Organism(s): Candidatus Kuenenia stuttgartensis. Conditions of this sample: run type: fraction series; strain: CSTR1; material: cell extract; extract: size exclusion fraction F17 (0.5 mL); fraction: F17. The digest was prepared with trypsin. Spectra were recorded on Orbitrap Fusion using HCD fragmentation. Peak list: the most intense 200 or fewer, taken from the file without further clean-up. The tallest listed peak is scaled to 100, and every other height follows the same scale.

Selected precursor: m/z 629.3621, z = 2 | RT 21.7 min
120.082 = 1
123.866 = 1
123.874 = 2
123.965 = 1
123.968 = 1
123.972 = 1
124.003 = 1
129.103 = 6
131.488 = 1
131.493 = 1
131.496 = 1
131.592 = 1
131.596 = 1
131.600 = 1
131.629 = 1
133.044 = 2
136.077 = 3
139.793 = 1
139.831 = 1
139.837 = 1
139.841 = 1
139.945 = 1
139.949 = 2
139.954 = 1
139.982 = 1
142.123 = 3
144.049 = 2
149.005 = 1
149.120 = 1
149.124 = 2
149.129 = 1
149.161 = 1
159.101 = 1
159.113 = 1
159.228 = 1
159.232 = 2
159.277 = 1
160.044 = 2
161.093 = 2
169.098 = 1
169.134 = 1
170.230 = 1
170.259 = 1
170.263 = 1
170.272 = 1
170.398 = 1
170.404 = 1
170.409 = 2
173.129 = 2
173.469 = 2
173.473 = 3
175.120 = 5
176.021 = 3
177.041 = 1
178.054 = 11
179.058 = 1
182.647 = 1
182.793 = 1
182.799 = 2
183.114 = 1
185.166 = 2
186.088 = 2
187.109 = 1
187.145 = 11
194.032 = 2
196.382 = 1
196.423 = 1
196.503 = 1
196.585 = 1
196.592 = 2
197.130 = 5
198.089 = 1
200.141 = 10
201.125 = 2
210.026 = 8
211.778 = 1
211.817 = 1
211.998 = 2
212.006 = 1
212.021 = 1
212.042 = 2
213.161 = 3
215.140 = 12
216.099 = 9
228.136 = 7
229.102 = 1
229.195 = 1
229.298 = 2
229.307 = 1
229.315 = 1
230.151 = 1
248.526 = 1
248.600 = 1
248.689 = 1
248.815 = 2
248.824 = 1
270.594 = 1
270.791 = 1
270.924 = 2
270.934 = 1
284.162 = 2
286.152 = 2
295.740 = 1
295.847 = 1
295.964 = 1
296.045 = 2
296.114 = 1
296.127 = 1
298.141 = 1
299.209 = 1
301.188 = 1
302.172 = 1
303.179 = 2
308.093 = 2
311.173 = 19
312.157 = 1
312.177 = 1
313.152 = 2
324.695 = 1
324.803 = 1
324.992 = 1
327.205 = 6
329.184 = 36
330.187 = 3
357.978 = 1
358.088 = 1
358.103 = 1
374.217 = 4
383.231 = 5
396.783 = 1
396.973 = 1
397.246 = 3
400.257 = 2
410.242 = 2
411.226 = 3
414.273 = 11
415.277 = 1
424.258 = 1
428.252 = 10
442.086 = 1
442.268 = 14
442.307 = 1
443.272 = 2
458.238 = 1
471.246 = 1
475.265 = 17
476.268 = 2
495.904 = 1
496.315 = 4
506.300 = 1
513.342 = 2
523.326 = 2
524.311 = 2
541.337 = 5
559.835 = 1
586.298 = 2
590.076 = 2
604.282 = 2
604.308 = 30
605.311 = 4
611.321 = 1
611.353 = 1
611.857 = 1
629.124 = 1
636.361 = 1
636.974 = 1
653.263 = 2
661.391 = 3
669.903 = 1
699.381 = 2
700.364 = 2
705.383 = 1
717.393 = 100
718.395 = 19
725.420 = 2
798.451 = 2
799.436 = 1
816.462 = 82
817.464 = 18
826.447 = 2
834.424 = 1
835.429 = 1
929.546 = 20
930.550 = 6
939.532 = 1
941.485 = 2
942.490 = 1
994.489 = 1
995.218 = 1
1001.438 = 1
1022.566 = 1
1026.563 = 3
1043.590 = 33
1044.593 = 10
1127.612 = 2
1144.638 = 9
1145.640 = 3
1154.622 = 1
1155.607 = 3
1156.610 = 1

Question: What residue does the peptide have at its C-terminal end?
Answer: R, that is, arginine.

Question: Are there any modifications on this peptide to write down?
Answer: Nope.

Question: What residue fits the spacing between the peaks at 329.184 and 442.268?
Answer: A gap of 113.084 fits leucine or isoleucine (L/I), residue mass 113.084.

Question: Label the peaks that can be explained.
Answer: y1 (175.120), y2 (303.179), y3 (374.217), y4 (475.265), y5 (604.308), y6 (717.393), y7 (816.462), y8 (929.546), y9 (1043.590), y10 (1144.638), b2 (215.140), b3 (329.184), b4 (442.268), b5 (541.337), y2-NH3 (286.152), y4-NH3 (458.238), y5-H2O (586.298), y6-H2O (699.381), y6-NH3 (700.364), y7-H2O (798.451), y7-NH3 (799.436), y9-NH3 (1026.563), y10-NH3 (1127.612), b2-H2O (197.130), b3-H2O (311.173), b3-NH3 (312.157), b4-H2O (424.258), b5-H2O (523.326), b5-NH3 (524.311), a2 (187.145), a3 (301.188), a4 (414.273), a5 (513.342), int(LV-CO) (185.166), int(TN-H2O) (198.089), int(NL-CO) (200.141), int(LV) (213.161), int(TN) (216.099), int(NL) (228.136), int(NLV) (327.205), int(TNLV) (428.252), b3-H2O isotope (312.177), b3 isotope (330.187), a4 isotope (415.277), b4 isotope (443.272), y4 isotope (476.268), y5 isotope (605.311), y6 isotope (718.395), y7 isotope (817.464), y8 isotope (930.550), y9 isotope (1044.593), y10 isotope (1145.640)

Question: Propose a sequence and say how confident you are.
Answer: ITNLVIETAQR
Estimated confidence: 0.99

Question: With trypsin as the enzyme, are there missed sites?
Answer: None were missed.